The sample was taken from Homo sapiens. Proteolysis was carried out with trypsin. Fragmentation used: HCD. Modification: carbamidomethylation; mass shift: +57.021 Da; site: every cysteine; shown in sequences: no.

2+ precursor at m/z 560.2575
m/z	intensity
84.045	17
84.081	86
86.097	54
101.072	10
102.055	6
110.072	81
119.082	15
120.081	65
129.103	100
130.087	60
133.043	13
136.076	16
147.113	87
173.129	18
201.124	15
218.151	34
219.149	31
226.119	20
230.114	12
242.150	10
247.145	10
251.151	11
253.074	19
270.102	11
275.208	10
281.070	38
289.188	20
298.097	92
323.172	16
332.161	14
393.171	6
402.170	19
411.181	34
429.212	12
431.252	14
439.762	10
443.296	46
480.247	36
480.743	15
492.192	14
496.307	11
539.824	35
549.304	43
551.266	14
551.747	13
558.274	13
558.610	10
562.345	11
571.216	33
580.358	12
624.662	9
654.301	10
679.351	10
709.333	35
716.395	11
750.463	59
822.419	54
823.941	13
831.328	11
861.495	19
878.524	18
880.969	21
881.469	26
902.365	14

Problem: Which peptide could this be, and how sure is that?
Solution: CHLCPYAAK
Certainty: confident, 99%

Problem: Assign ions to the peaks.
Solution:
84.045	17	?
84.081	86	Imm-K-NH3
86.097	54	Imm-L/I
101.072	10	?
102.055	6	?
110.072	81	Imm-H
119.082	15	?
120.081	65	?
129.103	100	y1-H2O
130.087	60	y1-NH3
133.043	13	a1
136.076	16	Imm-Y
147.113	87	y1
173.129	18	?
201.124	15	y2-NH3
218.151	34	y2
219.149	31	?
226.119	20	?
230.114	12	?
242.150	10	?
247.145	10	?
251.151	11	internal HL
253.074	19	?
270.102	11	a2
275.208	10	?
281.070	38	?
289.188	20	y3
298.097	92	b2
323.172	16	?
332.161	14	internal PYA
393.171	6	b3-H2O
402.170	19	?
411.181	34	b3
429.212	12	?
431.252	14	?
439.762	10	?
443.296	46	?
480.247	36	y8(2+)
480.743	15	?
492.192	14	internal CPYA
496.307	11	?
539.824	35	?
549.304	43	y5
551.266	14	?
551.747	13	parent-NH3(2+)
558.274	13	?
558.610	10	?
562.345	11	?
571.216	33	b4
580.358	12	?
624.662	9	?
654.301	10	?
679.351	10	?
709.333	35	y6
716.395	11	?
750.463	59	?
822.419	54	y7
823.941	13	?
831.328	11	b6
861.495	19	?
878.524	18	?
880.969	21	?
881.469	26	?
902.365	14	b7

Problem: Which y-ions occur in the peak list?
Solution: y1, y2, y3, y5, y6, y7 and y8.

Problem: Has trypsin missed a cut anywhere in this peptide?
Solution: No site was missed.

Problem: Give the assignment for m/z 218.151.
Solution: m/z 218.151 is labelled y2, which refers to the last 2 residues (AK), charge 1+.

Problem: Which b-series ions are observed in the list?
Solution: b2, b3, b4, b6 and b7.